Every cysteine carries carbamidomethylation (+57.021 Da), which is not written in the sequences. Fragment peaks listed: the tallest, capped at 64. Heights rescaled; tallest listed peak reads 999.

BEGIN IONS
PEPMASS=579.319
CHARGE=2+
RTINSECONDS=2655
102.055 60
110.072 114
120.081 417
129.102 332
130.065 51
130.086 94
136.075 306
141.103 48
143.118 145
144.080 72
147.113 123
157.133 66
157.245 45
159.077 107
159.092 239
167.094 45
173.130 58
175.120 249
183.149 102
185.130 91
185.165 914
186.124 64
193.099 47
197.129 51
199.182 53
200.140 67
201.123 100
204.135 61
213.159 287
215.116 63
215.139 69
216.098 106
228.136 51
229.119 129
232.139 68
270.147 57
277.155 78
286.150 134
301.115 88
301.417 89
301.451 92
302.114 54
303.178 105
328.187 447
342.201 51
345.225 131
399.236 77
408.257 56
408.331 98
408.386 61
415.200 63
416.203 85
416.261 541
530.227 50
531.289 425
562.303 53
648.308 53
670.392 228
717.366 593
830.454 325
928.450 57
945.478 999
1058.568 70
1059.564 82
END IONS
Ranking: none found
Observed mass: 1156.623 Da

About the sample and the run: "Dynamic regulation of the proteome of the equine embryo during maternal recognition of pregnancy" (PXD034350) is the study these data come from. Species sampled: Equus caballus. Embryo samples concentrated on 10K Amicon filters, short SDS-PAGE, in-gel reduction, alkylation, LysC and trypsin digestion; nano-LC on a 50 cm C18 EasySpray column coupled to a Q Exactive HF-X, data-dependent acquisition, MaxQuant analysis. Recorded for this sample: material: embryo (conceptus). Enzyme: trypsin. Spectra were acquired by HCD fragmentation.